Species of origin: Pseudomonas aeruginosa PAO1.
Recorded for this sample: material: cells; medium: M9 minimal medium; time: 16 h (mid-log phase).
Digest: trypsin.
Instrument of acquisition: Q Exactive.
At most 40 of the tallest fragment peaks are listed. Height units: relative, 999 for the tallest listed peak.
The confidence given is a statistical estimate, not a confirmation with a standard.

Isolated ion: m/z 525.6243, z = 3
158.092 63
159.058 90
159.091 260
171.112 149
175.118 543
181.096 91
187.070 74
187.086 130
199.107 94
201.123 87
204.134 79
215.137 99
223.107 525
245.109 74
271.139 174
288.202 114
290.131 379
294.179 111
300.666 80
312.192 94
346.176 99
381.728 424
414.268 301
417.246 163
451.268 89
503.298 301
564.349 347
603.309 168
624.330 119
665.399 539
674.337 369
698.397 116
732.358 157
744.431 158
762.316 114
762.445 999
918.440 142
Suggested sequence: AAQVDGASLPTIYLR
Certainty: 0.99
Close rivals: -
Mods: none | Chemical formula: C70H115N19O22 | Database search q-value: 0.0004 | From protein: Probable permease of ABC sugar transporter (PA3189, Q9HZ49) | Taxon: Pseudomonas aeruginosa | Observed mass: 1573.851 Da | Residues the ladder does not order: A1-Q3, V4-L9
Ions assigned: 175.12: y1 +R, 288.20: y2 +L, 451.27: y3 +Y, 564.35: y4 +I, 665.40: y5 +T, 762.45: y6 +P, 381.73: y6 2+, 271.14: b3 +AAQ, 158.09: y1-NH3, 744.43: y6-H2O, 171.11: int(PT-CO), 181.10: int(PT-H2O), 199.11: int(PT), 201.12: int(SL), 215.14: int(TI), 294.18: int(LPT-H2O), 312.19: int(LPT)